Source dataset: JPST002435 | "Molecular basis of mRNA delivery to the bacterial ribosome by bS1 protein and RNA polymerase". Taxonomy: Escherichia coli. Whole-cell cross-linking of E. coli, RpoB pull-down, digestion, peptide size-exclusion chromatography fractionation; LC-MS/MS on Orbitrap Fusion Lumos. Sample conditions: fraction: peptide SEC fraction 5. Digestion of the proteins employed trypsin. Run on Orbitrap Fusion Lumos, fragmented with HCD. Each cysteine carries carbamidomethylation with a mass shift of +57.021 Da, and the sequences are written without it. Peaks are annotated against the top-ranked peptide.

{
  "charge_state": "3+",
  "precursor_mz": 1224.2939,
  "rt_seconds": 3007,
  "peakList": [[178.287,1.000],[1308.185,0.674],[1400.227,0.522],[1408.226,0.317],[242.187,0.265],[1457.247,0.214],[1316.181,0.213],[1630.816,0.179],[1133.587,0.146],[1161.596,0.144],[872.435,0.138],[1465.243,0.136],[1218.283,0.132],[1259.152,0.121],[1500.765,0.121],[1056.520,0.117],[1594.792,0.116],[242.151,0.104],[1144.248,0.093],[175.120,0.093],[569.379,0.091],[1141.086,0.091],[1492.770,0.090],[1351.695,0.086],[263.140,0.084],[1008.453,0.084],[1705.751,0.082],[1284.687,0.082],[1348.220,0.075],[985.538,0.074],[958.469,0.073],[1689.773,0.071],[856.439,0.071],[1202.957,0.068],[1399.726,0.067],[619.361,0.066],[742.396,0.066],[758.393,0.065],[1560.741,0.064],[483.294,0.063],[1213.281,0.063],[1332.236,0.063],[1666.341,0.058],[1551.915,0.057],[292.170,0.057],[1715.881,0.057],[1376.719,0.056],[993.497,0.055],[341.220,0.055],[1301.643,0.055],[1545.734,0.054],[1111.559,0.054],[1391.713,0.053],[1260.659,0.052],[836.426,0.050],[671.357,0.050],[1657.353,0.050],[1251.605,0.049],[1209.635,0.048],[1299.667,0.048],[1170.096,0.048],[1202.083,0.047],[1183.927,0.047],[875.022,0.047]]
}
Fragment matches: y21 2+ 1161.596, y24 2+ +PPV 1308.185, y25 2+ +S 1351.695, y26 2+ +P 1400.227, y27 2+ +N 1457.247, y28 2+ +A 1492.770, y30 2+ +GM(ox) 1594.792, b2 +LQ 242.151, b3 +V 341.220, b5 +AA 483.294, b8 +GM(ox)A 758.393, b9 +N 872.435, b11 +PS 1056.520, y24-NH3 2+ 1299.667, y26-NH3 2+ 1391.713, p-CH4SO 3+ 1202.957, p-H2O 3+ 1218.283
Peptide: LQVAAGM(ox)ANPSPPVGPALGQQGVNIMEFCK(me3)AFNAK 20%; LQVAAGM(ox)ANPSPPVGPALGQQGVNIMEFCKAFNAK(me3) 5%
Precursor neutral mass: 3669.860 Da